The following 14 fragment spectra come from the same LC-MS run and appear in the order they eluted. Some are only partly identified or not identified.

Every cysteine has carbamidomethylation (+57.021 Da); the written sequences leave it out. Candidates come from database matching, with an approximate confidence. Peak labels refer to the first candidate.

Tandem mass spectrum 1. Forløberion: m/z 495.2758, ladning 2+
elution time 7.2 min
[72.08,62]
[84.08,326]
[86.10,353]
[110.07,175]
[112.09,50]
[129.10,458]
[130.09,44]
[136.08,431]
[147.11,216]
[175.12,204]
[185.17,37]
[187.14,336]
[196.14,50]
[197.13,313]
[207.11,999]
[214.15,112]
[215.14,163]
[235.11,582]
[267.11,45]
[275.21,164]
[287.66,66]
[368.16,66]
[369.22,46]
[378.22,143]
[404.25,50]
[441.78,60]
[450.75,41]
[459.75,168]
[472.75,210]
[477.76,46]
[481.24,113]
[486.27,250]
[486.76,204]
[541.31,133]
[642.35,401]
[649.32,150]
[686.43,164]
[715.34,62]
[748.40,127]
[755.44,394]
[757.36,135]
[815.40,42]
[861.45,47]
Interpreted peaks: 147.11: y1, 275.21: y2, 404.25: y3, 541.31: y4, 642.35: y5, 755.44: y6, 378.22: y6^2, 459.75: y7^2, 235.11: b2, 715.34: b6, 129.10: y1-H2O, 130.09: y1-NH3, 369.22: y6-H2O^2, 450.75: y7-H2O^2, 207.11: a2, 486.27: p-H2O^2, 486.76: p-NH3^2, 187.14: int LT-CO, 197.13: int LT-H2O, 215.14: int LT, 267.11: int HE, 368.16: int THE, 481.24: int LTHE, 84.08: imm. K-NH3, 86.10: imm. L/I, 110.07: imm. H, 136.08: imm. Y
Possible sequences:
  AYLTHEKK, 99%
Monoisotopic mass: 988.5342 Da
Matched intensity: 81%
Cleavages seen: 7 of 7
Source protein: RRM domain-containing protein (A0A7M7G434)

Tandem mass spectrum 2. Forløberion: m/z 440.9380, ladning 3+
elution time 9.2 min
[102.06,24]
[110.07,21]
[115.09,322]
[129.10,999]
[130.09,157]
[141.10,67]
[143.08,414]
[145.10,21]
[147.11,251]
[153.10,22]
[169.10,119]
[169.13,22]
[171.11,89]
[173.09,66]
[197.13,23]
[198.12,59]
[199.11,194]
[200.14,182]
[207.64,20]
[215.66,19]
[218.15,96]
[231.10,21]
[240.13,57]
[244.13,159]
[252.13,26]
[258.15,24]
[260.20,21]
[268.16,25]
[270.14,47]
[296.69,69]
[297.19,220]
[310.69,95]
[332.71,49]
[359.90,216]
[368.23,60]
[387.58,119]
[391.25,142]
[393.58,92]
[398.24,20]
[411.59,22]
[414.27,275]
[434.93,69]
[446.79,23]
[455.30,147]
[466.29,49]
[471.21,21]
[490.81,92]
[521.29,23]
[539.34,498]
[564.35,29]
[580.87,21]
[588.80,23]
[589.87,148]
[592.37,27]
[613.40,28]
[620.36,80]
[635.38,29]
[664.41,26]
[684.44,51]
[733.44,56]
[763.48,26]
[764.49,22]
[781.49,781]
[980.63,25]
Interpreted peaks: 147.11: y1, 218.15: y2, 414.27: y4, 207.64: y4^2, 613.40: y6, 684.44: y7, 781.49: y8, 391.25: y8^2, 455.30: y9^2, 980.63: y10, 490.81: y10^2, 539.34: y11^2, 359.90: y11^3, 589.87: y12^2, 393.58: y12^3, 143.08: b2, 244.13: b3, 129.10: y1-H2O, 130.09: y1-NH3, 200.14: y2-H2O, 580.87: y12-H2O^2, 115.09: a2, 434.93: p-H2O^3, 141.10: int PA-CO, 145.10: int AT-CO, 169.10: int PA, 169.13: int PV-CO, 171.11: int VA, 173.09: int AT, 197.13: int PV, 199.11: int TP, 240.13: int PAA, 252.13: int ATP-H2O, 268.16: int PVA, 270.14: int ATP, 297.19: int PAK, 368.23: int AKPA, 398.24: int TPAK, 564.35: int PAAKPV
Possible sequences:
  AATPAKPAAKPVAK, 99%
Monoisotopic mass: 1319.7925 Da
Matched intensity: 87%
Cleavages seen: 10 of 13
Source protein: Uncharacterized protein (100117990, A0A7M7HCH8)

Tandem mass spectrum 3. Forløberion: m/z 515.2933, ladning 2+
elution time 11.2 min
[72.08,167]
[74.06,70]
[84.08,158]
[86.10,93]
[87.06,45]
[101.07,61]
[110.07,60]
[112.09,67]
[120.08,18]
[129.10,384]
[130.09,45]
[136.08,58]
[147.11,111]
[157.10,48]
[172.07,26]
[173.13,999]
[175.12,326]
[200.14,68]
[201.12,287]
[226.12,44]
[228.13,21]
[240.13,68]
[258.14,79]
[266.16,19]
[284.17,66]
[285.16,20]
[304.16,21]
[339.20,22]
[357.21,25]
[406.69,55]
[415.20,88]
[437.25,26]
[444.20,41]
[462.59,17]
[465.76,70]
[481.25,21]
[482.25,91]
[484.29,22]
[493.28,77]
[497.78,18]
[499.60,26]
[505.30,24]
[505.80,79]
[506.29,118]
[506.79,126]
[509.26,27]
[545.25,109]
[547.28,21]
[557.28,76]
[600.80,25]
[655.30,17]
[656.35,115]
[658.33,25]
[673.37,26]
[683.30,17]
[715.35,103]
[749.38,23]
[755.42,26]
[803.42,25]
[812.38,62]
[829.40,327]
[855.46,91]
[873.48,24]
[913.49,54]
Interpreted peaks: 175.12: y1, 304.16: y2, 673.37: y5, 873.48: y7, 437.25: y7^2, 465.76: y8^2, 157.10: b2, 258.14: b3, 357.21: b4, 855.46: b8, 557.28: y4-NH3, 656.35: y5-NH3, 755.42: y6-NH3, 913.49: y8-NH3, 240.13: b3-H2O, 339.20: b4-H2O, 129.10: a2, 506.29: p-H2O^2, 72.08: imm. V, 74.06: imm. T, 87.06: imm. N, 112.09: imm. R-NH3, 506.79: p-H2O^2 M+1
Possible sequences:
  VGTVVNRER, 99%
Monoisotopic mass: 1028.5727 Da
Matched intensity: 37%
Cleavages seen: 6 of 8
Source protein: 40S ribosomal protein S4 (100115802, A0A7M7G1B5)

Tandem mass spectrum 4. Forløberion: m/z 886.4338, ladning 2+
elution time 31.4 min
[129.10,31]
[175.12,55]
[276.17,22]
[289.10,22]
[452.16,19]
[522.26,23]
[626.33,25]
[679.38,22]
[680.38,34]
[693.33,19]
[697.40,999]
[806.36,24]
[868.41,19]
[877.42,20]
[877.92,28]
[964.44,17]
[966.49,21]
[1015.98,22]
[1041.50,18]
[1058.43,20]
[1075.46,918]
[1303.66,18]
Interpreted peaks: 175.12: y1, 697.40: y6, 289.10: b2, 452.16: b3, 806.36: b6, 1075.46: b9, 679.38: y6-H2O, 680.38: y6-NH3, 1058.43: b9-NH3, 877.42: p-H2O^2, 877.92: p-NH3^2
Possible sequences:
  CQYPTRPGDPPLSQR, 90%
Monoisotopic mass: 1770.8472 Da
Matched intensity: 90%
Cleavages seen: 5 of 14

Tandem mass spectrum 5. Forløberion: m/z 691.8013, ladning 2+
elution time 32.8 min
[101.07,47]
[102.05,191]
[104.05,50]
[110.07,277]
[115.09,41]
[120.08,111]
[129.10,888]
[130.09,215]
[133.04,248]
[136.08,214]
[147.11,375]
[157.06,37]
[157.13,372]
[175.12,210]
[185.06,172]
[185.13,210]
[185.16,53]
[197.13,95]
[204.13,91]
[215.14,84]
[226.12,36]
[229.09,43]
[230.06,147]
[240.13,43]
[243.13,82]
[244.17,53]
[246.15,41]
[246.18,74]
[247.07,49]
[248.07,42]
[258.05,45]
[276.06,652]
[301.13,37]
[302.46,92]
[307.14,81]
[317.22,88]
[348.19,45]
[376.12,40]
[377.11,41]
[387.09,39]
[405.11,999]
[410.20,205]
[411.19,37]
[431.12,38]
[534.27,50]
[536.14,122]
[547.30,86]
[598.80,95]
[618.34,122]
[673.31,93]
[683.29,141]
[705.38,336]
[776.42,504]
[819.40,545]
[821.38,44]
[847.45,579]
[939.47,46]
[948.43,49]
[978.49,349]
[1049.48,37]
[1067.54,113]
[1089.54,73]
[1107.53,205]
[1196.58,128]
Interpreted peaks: 147.11: y1, 246.18: y2, 317.22: y3, 547.30: y5, 618.34: y6, 705.38: y7, 776.42: y8, 847.45: y9, 978.49: y10, 1107.53: y11, 276.06: b2, 405.11: b3, 536.14: b4, 129.10: y1-H2O, 130.09: y1-NH3, 1089.54: y11-H2O, 258.05: b2-H2O, 387.09: b3-H2O, 133.04: a1, 248.07: a2, 377.11: a3, 683.29: p-NH3^2, 376.12: int DEM, 102.05: imm. E, 104.05: imm. M
Possible sequences:
  CDEMAASATEAVK, 99%
Monoisotopic mass: 1381.5854 Da
Matched intensity: 61%
Cleavages seen: 10 of 12

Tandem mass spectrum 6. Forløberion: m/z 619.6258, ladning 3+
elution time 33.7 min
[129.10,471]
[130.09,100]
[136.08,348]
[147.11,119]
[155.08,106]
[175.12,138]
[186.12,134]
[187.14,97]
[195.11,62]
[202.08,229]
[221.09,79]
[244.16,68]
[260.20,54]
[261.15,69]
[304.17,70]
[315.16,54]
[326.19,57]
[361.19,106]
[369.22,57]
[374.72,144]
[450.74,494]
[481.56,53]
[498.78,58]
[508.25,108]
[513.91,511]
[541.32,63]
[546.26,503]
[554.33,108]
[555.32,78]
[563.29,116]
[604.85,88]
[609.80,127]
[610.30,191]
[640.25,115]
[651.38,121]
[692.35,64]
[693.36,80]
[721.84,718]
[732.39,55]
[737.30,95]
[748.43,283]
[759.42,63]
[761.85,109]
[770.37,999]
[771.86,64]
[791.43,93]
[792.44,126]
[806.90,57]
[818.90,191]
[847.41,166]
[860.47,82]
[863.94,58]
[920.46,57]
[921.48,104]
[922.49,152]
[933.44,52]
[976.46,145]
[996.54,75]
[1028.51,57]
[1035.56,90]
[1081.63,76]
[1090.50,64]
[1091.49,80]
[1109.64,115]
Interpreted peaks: 175.12: y1, 369.22: y3, 450.74: y7^2, 508.25: y8^2, 721.84: y12^2, 770.37: y13^2, 513.91: y13^3, 818.90: y14^2, 546.26: y14^3, 847.41: y15^2, 221.09: b2, 761.85: y13-NH3^2, 136.08: imm. Y
Possible sequences:
  YGPPPTNDDFRNNPPR, 99%
Monoisotopic mass: 1855.8602 Da
Matched intensity: 46%
Cleavages seen: 8 of 15
Source protein: Galectin (100118196, A0A7M7M7W6)

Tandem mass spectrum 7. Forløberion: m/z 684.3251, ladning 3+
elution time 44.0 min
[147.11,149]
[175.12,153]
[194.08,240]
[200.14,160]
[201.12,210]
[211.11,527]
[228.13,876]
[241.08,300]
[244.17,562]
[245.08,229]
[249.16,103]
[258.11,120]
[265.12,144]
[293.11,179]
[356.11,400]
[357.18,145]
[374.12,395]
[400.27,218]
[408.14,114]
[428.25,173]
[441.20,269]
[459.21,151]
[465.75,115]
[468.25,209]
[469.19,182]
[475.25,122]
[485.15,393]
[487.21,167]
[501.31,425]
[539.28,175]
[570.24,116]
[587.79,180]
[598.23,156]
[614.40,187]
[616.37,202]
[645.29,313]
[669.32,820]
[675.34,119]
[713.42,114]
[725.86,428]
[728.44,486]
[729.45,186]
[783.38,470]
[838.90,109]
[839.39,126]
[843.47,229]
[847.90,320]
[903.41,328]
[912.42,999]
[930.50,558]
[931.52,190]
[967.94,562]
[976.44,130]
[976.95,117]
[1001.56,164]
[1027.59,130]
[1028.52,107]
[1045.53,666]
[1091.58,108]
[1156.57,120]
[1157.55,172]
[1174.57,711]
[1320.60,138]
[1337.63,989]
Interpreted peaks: 147.11: y1, 244.17: y2, 400.27: y3, 501.31: y4, 614.40: y5, 728.44: y6, 843.47: y7, 930.50: y8, 465.75: y8^2, 1045.53: y9, 1174.57: y10, 587.79: y10^2, 1337.63: y11, 669.32: y11^2, 725.86: y12^2, 783.38: y13^2, 847.90: y14^2, 912.42: y15^2, 976.44: y16^2, 228.13: b2, 357.18: b3, 1157.55: y10-NH3, 1320.60: y11-NH3, 838.90: y14-H2O^2, 903.41: y15-H2O^2, 967.94: y16-NH3^2, 211.11: b2-NH3, 469.19: b4-NH3, 200.14: a2, 245.08: int ED, 258.11: int QE, 265.12: int YE-CO, 293.11: int YE, 356.11: int EED-H2O, 374.12: int EED, 408.14: int YED, 487.21: int EEDI, 839.39: y14-H2O^2 M+1
Possible sequences:
  VQEEDIYEDSDNLTRPK, 99%
Monoisotopic mass: 2049.9491 Da
Matched intensity: 75%
Cleavages seen: 16 of 16
Source protein: NSFL1 cofactor p47 (100116785, A0A7M7G2F7)

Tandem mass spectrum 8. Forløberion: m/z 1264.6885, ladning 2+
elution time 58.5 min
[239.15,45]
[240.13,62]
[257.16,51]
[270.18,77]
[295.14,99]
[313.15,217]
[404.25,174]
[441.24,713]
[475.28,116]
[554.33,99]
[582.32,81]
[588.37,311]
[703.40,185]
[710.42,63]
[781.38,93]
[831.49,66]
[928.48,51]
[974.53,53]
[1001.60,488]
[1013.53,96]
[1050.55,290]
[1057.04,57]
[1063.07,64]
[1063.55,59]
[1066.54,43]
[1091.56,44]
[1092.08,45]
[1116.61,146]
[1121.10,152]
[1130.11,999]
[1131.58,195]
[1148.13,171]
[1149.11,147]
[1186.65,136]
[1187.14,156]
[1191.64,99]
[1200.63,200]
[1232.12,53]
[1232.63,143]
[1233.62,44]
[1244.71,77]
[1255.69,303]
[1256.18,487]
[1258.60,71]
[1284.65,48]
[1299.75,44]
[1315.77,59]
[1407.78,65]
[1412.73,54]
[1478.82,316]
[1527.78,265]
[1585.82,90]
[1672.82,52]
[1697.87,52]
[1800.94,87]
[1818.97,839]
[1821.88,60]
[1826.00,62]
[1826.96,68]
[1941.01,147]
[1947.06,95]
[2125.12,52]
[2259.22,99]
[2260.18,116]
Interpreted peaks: 404.25: y4, 475.28: y5, 588.37: y6, 703.40: y7, 831.49: y8, 1001.60: y10, 1116.61: y11, 1244.71: y12, 1407.78: y13, 1478.82: y14, 1818.97: y17, 1947.06: y18, 2259.22: y21, 1130.11: y21^2, 1186.65: y22^2, 270.18: b3, 582.32: b6, 710.42: b7, 1050.55: b10, 1284.65: b12, 1412.73: b13, 1527.78: b14, 1697.87: b16, 1826.00: b17, 1941.01: b18, 2125.12: b20, 1063.07: b20^2, 1091.56: b21^2, 1148.13: b22^2, 1191.64: b23^2, 1800.94: y17-H2O, 1121.10: y21-H2O^2, 554.33: a6, 1255.69: p-H2O^2, 1256.18: p-NH3^2, 257.16: int QK, 295.14: int PSQ-H2O, 313.15: int PSQ, 441.24: int PSQK
Possible sequences:
  GVIPSQKPQDAYKDGLKDLAGLSK, 99%
Monoisotopic mass: 2527.3646 Da
Matched intensity: 79%
Cleavages seen: 17 of 23
Source protein: Apolipophorins (100120378, A0A7M7G5E8)

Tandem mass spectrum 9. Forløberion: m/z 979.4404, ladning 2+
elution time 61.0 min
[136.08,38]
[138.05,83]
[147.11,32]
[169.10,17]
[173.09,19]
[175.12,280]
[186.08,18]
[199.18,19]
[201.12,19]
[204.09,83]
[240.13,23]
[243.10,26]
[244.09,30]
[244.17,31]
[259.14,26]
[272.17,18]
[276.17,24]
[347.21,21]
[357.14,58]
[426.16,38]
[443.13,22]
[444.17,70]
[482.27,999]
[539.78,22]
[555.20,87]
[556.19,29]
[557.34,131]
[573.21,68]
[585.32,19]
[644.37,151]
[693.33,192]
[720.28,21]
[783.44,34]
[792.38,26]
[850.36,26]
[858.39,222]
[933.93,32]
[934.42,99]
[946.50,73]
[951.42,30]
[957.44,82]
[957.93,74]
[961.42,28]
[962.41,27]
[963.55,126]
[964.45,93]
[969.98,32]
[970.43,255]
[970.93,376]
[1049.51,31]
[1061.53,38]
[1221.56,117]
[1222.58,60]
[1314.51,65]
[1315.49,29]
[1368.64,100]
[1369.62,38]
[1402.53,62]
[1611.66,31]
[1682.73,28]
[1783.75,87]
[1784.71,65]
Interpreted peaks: 175.12: y1, 276.17: y2, 347.21: y3, 557.34: y5, 644.37: y6, 963.55: y8, 482.27: y8^2, 539.78: y9^2, 693.33: y11^2, 858.39: y14^2, 243.10: b2, 357.14: b3, 444.17: b4, 573.21: b5, 720.28: b6, 1314.51: b10, 1611.66: b13, 1682.73: b14, 1783.75: b15, 259.14: y2-NH3, 783.44: y7-NH3, 946.50: y8-NH3, 1061.53: y9-NH3, 1221.56: y10-NH3, 1368.64: y11-NH3, 792.38: y13-H2O^2, 426.16: b4-H2O, 555.20: b5-H2O, 556.19: b5-NH3, 970.43: p-H2O^2, 970.93: p-NH3^2, 173.09: int AT, 244.09: int EN, 136.08: imm. Y
Possible sequences:
  [Acetyl]-AENSEFCDYRSPLATR, 99%
Monoisotopic mass: 1956.8636 Da
Matched intensity: 77%
Cleavages seen: 12 of 15
Source protein: Adenylosuccinate lyase (100124133, A0A7M7LMV5)

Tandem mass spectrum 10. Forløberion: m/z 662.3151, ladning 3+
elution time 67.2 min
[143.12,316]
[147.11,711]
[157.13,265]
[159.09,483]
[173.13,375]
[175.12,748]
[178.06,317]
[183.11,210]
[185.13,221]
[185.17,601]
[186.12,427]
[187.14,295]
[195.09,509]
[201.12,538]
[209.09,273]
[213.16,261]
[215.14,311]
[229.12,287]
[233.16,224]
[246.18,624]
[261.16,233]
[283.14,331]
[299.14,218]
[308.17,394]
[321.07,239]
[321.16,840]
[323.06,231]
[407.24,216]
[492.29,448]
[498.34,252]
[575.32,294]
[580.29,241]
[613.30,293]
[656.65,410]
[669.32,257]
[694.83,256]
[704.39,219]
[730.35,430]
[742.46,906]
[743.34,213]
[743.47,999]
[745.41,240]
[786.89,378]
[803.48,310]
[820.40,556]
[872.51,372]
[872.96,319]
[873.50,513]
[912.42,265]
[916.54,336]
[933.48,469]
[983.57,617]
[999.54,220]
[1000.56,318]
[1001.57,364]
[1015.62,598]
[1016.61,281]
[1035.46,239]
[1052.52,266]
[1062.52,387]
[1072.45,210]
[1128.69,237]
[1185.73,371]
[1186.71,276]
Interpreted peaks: 147.11: y1, 820.40: y6, 933.48: y7, 1062.52: y8, 613.30: y9^2, 694.83: y10^2, 730.35: y11^2, 786.89: y12^2, 209.09: b2
Possible sequences:
  [Gln->pyro-Glu]-QPGM[Oxidation]LAYYEICDRIEK, 90%
Monoisotopic mass: 1983.9070 Da
Matched intensity: 16%
Cleavages seen: 9 of 15
Source protein: Chitinase (A0A7M7QHC3)

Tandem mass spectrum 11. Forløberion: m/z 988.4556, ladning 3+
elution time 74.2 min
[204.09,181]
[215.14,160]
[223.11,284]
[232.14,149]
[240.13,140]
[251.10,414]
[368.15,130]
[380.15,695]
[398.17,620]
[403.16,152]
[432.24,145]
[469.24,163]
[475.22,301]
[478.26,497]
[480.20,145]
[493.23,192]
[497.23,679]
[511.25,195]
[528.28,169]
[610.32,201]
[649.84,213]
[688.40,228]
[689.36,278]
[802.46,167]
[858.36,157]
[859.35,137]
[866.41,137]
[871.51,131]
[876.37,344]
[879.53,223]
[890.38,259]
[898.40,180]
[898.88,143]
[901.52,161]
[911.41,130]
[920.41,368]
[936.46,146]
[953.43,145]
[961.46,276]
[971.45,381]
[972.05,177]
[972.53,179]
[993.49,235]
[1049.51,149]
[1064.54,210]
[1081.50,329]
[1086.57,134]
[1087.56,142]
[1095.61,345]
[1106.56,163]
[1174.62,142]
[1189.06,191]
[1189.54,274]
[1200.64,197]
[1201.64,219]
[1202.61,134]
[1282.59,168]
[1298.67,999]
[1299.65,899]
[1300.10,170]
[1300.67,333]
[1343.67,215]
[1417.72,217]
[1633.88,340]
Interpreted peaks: 478.26: y4, 688.40: y6, 1343.67: y11, 1081.50: y19^2, 1189.06: y21^2, 215.14: b2
Possible sequences:
  LTWDASQGEAGEM[Oxidation]EVFEQNHPIPFSK, 60%

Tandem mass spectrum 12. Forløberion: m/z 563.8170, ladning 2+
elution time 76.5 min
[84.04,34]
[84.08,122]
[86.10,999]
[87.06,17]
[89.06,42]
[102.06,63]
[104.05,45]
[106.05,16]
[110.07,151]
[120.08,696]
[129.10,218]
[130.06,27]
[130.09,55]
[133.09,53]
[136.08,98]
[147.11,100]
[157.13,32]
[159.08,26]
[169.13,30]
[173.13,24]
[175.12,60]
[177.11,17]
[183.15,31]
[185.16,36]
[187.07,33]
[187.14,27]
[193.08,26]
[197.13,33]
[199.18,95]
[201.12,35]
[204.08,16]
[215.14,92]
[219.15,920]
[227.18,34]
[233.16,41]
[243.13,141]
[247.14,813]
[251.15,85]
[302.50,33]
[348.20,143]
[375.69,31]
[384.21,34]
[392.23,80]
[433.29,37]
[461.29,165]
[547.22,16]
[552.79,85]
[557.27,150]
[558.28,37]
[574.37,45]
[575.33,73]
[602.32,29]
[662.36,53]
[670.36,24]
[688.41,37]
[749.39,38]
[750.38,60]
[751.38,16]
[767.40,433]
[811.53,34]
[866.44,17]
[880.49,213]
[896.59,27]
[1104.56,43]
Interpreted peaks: 106.05: y1, 193.08: y2, 557.27: y5, 670.36: y6, 767.40: y7, 384.21: y7^2, 880.49: y8, 247.14: b2, 749.39: y7-H2O, 750.38: y7-NH3, 375.69: y7-NH3^2, 219.15: a2, 251.15: int LH, 348.20: int PLH, 461.29: int IPLH, 575.33: int PLHLN, 662.36: int PLHLNS, 86.10: imm. L/I, 87.06: imm. N, 110.07: imm. H, 120.08: imm. F
Possible sequences:
  FVIPLHLNSS, 99%
Monoisotopic mass: 1125.6182 Da
Matched intensity: 70%
Cleavages seen: 6 of 9
Source protein: Enhancer of mRNA-decapping protein 3 (100115104, A0A7M7IW30)

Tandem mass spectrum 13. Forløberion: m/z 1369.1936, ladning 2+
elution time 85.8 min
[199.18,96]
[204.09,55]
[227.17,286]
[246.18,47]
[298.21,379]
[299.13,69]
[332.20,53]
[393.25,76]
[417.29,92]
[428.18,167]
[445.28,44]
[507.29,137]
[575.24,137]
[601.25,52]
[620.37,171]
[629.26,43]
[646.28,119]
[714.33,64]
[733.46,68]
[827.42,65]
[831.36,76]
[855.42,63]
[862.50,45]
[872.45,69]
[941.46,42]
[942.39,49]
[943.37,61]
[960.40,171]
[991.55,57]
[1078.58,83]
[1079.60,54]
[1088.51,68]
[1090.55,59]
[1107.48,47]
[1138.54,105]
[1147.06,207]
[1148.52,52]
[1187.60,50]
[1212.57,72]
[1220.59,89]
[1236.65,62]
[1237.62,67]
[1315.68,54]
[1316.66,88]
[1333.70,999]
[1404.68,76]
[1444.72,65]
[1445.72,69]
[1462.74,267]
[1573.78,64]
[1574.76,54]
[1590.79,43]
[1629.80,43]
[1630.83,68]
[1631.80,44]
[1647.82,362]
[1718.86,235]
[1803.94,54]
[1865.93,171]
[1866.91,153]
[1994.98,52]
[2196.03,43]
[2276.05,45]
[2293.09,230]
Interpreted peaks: 246.18: y2, 393.25: y3, 507.29: y4, 620.37: y5, 733.46: y6, 862.50: y7, 991.55: y8, 1078.58: y9, 1236.65: y11, 1333.70: y12, 1462.74: y13, 1590.79: y14, 1647.82: y15, 1718.86: y16, 1865.93: y17, 1994.98: y18, 2196.03: y20, 2293.09: y21, 1147.06: y21^2, 1220.59: y22^2, 227.17: b2, 298.21: b3, 445.28: b4, 872.45: b8, 1090.55: b10, 1404.68: b13, 1315.68: y12-H2O, 1316.66: y12-NH3, 1444.72: y13-H2O, 1445.72: y13-NH3, 1573.78: y14-NH3, 1629.80: y15-H2O, 2276.05: y21-NH3, 1138.54: y21-NH3^2, 855.42: b8-NH3, 199.18: a2, 417.29: a4, 299.13: int PSN, 332.20: int LAF, 428.18: int PSNE, 575.24: int PSNEF, 601.25: int PGTSEE, 646.28: int PSNEFA
Possible sequences:
  ILAFPSNEFAGQEPGTSEEILNFVK, 99%
Monoisotopic mass: 2736.3647 Da
Matched intensity: 80%
Cleavages seen: 20 of 24
Source protein: Glutathione peroxidase (100114603, A0A7M7G8T9)

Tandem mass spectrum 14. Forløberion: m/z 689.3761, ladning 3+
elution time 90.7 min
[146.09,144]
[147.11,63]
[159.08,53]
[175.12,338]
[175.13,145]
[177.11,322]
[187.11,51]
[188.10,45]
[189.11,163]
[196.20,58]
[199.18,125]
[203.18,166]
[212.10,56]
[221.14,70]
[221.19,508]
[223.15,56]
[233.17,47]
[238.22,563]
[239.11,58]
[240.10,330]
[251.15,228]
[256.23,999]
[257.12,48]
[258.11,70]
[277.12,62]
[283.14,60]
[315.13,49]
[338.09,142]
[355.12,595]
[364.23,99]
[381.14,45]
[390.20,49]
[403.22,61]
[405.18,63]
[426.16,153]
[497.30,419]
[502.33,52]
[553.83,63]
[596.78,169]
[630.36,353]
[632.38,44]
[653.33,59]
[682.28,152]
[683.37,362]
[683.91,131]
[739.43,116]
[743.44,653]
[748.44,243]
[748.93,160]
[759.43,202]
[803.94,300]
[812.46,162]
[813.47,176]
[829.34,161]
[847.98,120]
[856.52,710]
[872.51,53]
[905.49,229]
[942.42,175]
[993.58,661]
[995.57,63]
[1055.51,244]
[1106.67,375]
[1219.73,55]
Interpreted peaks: 175.12: y1, 403.22: y3, 630.36: y5, 743.44: y6, 856.52: y7, 993.58: y8, 497.30: y8^2, 1106.67: y9, 553.83: y9^2, 1219.73: y10, 683.91: y11^2, 748.44: y12^2, 812.46: y13^2, 847.98: y14^2, 905.49: y15^2, 257.12: b2, 739.43: y12-H2O^2, 803.94: y13-NH3^2, 239.11: b2-H2O, 240.10: b2-NH3, 355.12: b3-NH3, 426.16: b4-NH3, 682.28: b6-H2O, 829.34: b7-H2O, 942.42: b8-H2O, 1055.51: b9-H2O, 596.78: b10-H2O^2, 653.33: b11-H2O^2, 683.37: p-H2O^3, 223.15: int LH-CO, 251.15: int LH, 258.11: int QE, 277.12: int EF, 315.13: int QDA, 364.23: int ILH, 390.20: int EFI, 405.18: int QEF
Possible sequences:
  QQDAQEFILHLINILDR, 99%
Monoisotopic mass: 2065.0956 Da
Matched intensity: 64%
Cleavages seen: 13 of 16
Source protein: Ubiquitin carboxyl-terminal hydrolase (100122689, A0A7M7TC85)

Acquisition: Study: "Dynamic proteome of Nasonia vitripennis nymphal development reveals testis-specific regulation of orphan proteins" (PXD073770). The specimen is from Nasonia vitripennis. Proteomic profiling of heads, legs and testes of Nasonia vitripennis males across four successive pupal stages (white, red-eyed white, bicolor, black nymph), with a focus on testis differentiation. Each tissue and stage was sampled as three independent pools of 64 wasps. The protein sample was treated with trypsin for digestion. Run on Q Exactive HF.